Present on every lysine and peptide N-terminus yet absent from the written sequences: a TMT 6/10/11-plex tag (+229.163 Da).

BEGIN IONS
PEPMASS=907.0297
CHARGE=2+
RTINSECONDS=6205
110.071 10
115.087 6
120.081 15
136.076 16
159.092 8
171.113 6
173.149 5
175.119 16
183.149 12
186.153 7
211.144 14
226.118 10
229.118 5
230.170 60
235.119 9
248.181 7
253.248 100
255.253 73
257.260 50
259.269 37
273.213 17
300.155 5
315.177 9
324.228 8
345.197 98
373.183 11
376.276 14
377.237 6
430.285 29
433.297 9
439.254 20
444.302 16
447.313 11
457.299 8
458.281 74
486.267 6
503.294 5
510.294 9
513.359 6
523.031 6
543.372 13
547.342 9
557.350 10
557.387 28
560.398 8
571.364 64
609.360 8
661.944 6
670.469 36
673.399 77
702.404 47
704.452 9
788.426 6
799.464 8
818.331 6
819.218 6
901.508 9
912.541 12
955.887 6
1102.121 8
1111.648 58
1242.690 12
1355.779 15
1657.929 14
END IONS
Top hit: DILMPIIDAVLTGGR [almost certain]
Modifications: only the fixed ones; Calculated mass: 1812.0382 Da; Bonds covered: 10 of 14; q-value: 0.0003; Protein match: LanC-like protein gcl1 (KIW84_052735, A0A9D4WQT3); Organism: Pisum sativum
Explained peaks: 175.119 y1+, 503.294 y5+, 673.399 y7+, 788.426 y8+, 901.508 y9+, 1111.648 y11+, 1242.690 y12+, 1355.779 y13+, 345.197 b1+, 458.281 b2+, 571.364 b3+, 702.404 b4+, 799.464 b5+, 912.541 b6+, 373.183 y4-NH3+, 486.267 y5-NH3+, 430.285 a2+, 543.372 a3+, 171.113 int AV, 183.149 int PI-CO, 211.144 int PI, 229.118 int ID, 300.155 int IDA, 324.228 int PII, 439.254 int PIID, 510.294 int PIIDA, 609.360 int PIIDAV, 230.170 tag ion

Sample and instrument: Sample source (organism): Lathyrus oleraceus subsp. oleraceus. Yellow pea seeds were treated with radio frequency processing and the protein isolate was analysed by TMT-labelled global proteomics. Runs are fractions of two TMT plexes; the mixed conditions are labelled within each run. Sample conditions: material: seed protein isolate. Protein digestion was performed with trypsin. The data come from Q Exactive.